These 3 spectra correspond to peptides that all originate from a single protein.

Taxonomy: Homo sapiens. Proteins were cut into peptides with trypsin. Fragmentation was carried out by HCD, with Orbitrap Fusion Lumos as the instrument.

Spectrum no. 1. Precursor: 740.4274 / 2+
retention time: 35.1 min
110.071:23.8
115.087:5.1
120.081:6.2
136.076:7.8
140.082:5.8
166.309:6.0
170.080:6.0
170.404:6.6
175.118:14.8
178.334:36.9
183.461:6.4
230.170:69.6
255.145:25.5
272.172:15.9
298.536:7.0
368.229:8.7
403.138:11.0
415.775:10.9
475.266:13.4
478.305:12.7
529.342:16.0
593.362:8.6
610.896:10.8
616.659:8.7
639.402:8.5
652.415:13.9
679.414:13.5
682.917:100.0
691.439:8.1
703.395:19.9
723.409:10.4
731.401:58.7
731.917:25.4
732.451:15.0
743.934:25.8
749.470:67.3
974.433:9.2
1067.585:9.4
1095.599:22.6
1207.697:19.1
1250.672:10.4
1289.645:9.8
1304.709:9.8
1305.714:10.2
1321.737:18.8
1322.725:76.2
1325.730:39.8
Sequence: DSGNK(tmt)PPGLLPR
ID confidence: secure, 99%
Labelled peaks: y1 175.118, intact tag 230.170, y2-NH3 255.145, y2 272.172, y3-NH3 368.229, PPGLL internal 478.305, y9^2 610.896, y10^2 639.402, y6 652.415, y11^2 682.917, a5 703.395, b5 731.401, precursor-NH3^2 731.917, y7-NH3 732.451, y7 749.470, b9 1095.599

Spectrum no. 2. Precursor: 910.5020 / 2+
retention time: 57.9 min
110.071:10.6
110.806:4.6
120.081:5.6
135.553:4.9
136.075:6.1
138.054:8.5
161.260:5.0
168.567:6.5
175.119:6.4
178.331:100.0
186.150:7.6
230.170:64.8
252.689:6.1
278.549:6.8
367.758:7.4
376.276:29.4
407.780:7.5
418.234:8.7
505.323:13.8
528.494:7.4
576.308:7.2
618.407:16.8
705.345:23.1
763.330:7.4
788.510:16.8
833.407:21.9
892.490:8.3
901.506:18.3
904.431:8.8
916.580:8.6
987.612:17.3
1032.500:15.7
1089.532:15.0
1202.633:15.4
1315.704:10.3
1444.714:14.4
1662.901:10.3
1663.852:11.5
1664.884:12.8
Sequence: (tmt)-GMSAEQAQGLLEK(tmt)
ID confidence: secure, 99%
Labelled peaks: intact tag 230.170, y1 376.276, b2 418.234, y2 505.323, b4 576.308, y3 618.407, b5 705.345, y5 788.510, b6 833.407, precursor-H2O^2 901.506, b7 904.431, y6 916.580, y7 987.612, b8 1032.500, b9 1089.532, b10 1202.633, b11 1315.704, b12 1444.714

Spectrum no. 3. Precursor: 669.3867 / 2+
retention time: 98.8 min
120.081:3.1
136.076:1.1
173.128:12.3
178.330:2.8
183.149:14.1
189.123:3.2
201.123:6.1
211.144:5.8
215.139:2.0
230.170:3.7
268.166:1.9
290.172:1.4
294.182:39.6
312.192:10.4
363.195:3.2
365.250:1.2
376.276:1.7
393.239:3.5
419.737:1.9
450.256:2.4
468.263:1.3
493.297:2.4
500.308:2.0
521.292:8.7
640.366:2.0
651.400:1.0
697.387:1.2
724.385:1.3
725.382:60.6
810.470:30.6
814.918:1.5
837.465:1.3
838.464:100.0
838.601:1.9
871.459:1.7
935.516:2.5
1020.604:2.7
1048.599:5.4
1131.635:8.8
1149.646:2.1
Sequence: (tmt)-YGAFGLPITVA
ID confidence: secure, 99%
Labelled peaks: Imm-F 120.081, Imm-Y 136.076, TV-CO internal 173.128, LP-CO internal 183.149, y2 189.123, TV internal 201.123, LP internal 211.144, IT internal 215.139, intact tag 230.170, GLP internal 268.166, y3 290.172, PIT-H2O internal 294.182, PIT internal 312.192, b1 393.239, b2 450.256, a3 493.297, y5 500.308, b3 521.292, a5 697.387, b5 725.382, a6 810.470, b6 838.464, b7 935.516, a8 1020.604, b8 1048.599, b9-H2O 1131.635, b9 1149.646

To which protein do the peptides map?
Glutathione S-transferase kappa 1 (GSTK1, Q9Y2Q3).

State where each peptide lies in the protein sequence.
DSGNKPPGLLPR (50-61), GMSAEQAQGLLEK (146-158), YGAFGLPITVA (178-188).

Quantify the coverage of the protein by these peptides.
covered=36; length=226 residues; coverage=16%